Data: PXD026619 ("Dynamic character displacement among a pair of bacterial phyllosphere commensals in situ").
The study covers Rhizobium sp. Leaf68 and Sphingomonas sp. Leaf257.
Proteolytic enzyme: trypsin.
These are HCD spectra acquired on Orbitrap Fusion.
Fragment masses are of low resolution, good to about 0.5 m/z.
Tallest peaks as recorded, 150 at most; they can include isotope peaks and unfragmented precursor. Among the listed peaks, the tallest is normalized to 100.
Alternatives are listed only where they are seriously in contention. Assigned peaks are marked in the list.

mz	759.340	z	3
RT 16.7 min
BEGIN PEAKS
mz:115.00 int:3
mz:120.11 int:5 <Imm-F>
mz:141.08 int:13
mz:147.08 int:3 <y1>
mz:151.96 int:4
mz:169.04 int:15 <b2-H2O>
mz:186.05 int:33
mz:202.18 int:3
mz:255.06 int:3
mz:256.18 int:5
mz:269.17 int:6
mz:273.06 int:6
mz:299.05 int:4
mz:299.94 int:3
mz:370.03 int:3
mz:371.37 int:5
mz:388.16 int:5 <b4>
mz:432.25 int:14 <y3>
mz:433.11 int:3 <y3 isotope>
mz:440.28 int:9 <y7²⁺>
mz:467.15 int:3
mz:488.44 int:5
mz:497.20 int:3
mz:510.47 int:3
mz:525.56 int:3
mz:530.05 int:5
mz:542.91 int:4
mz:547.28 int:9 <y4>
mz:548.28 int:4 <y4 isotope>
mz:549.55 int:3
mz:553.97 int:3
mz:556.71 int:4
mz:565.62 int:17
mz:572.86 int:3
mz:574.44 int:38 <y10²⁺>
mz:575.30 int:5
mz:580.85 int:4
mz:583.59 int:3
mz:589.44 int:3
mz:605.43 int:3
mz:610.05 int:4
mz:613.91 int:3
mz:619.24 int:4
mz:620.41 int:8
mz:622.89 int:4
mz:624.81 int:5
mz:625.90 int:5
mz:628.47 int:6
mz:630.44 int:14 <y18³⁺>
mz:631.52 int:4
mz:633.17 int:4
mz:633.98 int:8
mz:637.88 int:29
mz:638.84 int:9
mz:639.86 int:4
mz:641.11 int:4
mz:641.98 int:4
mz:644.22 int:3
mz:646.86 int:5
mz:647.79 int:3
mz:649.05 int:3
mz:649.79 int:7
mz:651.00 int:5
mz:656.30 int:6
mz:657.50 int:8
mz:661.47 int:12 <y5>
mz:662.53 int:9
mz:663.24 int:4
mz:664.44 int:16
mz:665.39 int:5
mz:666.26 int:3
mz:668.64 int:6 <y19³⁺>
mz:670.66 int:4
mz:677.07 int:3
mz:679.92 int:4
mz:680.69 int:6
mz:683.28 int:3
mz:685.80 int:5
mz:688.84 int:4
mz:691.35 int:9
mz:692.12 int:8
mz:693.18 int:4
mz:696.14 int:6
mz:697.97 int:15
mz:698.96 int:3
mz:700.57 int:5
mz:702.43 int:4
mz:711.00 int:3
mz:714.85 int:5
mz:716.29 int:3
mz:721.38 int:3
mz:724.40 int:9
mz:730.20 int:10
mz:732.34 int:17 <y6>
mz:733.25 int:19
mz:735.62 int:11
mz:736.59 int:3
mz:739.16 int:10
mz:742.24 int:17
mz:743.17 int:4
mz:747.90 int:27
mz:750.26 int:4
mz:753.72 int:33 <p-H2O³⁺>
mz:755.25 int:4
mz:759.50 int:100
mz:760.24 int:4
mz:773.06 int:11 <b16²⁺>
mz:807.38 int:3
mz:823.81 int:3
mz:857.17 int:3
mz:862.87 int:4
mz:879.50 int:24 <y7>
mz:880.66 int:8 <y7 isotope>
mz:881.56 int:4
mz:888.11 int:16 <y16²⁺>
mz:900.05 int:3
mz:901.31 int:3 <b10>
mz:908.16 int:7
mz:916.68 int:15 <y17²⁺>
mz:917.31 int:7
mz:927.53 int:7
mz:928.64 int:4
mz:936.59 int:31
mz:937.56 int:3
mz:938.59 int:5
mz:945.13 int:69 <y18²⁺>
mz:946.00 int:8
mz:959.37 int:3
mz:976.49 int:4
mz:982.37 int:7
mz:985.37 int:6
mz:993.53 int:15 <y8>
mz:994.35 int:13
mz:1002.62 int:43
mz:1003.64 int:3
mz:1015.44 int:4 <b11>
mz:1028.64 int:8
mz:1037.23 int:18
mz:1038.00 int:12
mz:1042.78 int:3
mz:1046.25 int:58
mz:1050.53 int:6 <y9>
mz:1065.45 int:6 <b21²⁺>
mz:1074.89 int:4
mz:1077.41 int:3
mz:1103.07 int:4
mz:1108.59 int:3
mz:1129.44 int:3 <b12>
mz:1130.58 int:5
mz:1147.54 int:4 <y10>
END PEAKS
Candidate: ADSNGGGGRENNPGNFANDREK (0.99)
Chemical formula: C89H138N34O37 | Calculated mass: 2274.9962 Da | Explained intensity: 28% | Bonds covered: 15 of 21 | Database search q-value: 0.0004 | From protein: General stress protein (N4G62_02540, A0ABU5LLV5) | Protein positions: 2-23 | Order not shown by the fragments: A1-S3, G7-E10, R20-E21